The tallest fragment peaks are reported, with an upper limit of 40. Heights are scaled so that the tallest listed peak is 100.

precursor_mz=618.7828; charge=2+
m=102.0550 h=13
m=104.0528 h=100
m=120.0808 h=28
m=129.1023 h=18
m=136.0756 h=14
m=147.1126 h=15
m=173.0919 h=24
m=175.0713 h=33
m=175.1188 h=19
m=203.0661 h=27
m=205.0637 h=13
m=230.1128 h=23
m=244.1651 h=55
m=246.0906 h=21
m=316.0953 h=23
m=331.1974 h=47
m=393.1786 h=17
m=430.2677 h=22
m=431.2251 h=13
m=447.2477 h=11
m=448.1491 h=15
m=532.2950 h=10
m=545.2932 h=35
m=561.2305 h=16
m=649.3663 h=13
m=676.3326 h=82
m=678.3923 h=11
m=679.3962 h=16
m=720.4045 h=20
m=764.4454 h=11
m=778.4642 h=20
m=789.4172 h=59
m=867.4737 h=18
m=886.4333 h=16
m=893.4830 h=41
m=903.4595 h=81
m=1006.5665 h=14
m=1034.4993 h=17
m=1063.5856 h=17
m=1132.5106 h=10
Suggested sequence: DSMNLMDVSPK (99%)
Mods: none
Molecular formula: C50H85N13O19S2
Calculated mass: 1235.5526 Da
Precursor mass error: -1.3 ppm
Backbone bonds with an ion: 9 of 10
Precursor neutral mass: 1235.551 Da
Stretches of unproven order: D1-S2
Marked peaks: immonium M (104.0528) | y6 (676.3326) | y8 (903.4595) | y7 (789.4172) | y2 (244.1651) | y3 (331.1974) | y5 (545.2932) | a2 (175.0713) | b2 (203.0661) | b3-18 (316.0953) | y4 (430.2677) | internal MN (246.0906) | y1-18 (129.1023) | y9 (1034.4993) | y8-17 (886.4333) | b5 (561.2305) | y1 (147.1126) | b4 (448.1491)

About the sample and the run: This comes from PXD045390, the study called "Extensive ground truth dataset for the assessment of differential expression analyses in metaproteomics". The protease used was trypsin. Fragment spectra were generated by HCD and measured on Orbitrap Exploris 480.